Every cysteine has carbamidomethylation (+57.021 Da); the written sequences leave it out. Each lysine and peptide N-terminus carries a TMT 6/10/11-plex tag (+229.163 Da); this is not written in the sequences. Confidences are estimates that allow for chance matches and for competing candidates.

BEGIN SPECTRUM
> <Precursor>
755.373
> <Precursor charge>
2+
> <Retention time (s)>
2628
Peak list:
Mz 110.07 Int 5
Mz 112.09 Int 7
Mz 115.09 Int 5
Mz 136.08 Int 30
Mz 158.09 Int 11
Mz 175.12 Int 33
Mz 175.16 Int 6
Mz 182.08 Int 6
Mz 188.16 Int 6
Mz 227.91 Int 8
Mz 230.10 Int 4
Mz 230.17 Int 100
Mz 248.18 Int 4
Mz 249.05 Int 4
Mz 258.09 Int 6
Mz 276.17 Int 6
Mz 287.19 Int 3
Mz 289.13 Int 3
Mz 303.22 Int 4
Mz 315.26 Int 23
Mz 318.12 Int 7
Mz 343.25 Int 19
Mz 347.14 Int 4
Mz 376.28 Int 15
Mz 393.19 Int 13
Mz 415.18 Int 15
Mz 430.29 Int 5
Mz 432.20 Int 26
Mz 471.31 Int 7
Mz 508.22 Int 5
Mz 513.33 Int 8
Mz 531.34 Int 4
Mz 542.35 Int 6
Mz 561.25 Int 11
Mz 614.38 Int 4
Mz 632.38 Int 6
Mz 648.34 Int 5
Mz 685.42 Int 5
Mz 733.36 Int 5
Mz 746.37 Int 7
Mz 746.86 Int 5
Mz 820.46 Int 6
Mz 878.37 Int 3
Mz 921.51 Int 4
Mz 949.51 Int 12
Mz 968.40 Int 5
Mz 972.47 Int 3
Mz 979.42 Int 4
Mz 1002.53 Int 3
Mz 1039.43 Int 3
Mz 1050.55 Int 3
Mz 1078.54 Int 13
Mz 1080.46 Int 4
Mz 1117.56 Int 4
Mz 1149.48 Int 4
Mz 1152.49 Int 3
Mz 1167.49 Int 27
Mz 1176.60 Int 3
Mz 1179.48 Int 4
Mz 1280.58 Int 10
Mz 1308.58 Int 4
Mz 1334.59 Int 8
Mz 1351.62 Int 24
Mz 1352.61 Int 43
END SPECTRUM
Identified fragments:
- 175.12: y(1)+
- 432.20: y(3)+
- 561.25: y(4)+
- 878.37: y(7)+
- 979.42: y(8)+
- 1080.46: y(9)+
- 1167.49: y(10)+
- 343.25: b(1)+
- 430.29: b(2)+
- 531.34: b(3)+
- 632.38: b(4)+
- 820.46: b(6)+
- 949.51: b(7)+
- 1078.54: b(8)+
- 158.09: y(1)-NH3+
- 318.12: y(2)-NH3+
- 415.18: y(3)-NH3+
- 1149.48: y(10)-H2O+
- 513.33: b(3)-H2O+
- 614.38: b(4)-H2O+
- 315.26: a(1)+
- 921.51: a(7)+
- 1050.55: a(8)+
- 746.37: prec-H2O++
- 746.86: prec-NH3++
- 112.09: immonium R-NH3
- 230.17: cleaved tag
Best hit: ISTTTSEEPCR (0.99)
Mods: only the fixed ones; Bond coverage: 8 of 10; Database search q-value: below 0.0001; Protein: T-box transcription factor TBX3 (TBX3, O15119); Position in protein: 395-405; Species: Homo sapiens; Order not fixed by the main ion series: T5-S6, P9-C10

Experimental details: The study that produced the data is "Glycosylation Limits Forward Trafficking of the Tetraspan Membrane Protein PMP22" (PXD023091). Sample from Homo sapiens. The study asks how N-glycosylation and ER quality control factors limit plasma membrane trafficking of PMP22 and its Charcot-Marie-Tooth disease variants. Myc-tagged wild type, glycosylation-deficient N41Q and unstable L16P PMP22 were expressed in HEK293 cells and co-immunoprecipitated with anti-myc beads; interacting proteins were quantified by TMT 6-plex against mock (untagged) controls. Sample details: strain: HEK293; material: cell lysate; treatment: anti-myc co-immunoprecipitation (PMP22 bait); extract: anti-myc immunoprecipitate; method: TMT 6-plex, MudPIT LC-MS/MS. The peptides result from digestion with trypsin. Fragmentation was done with HCD.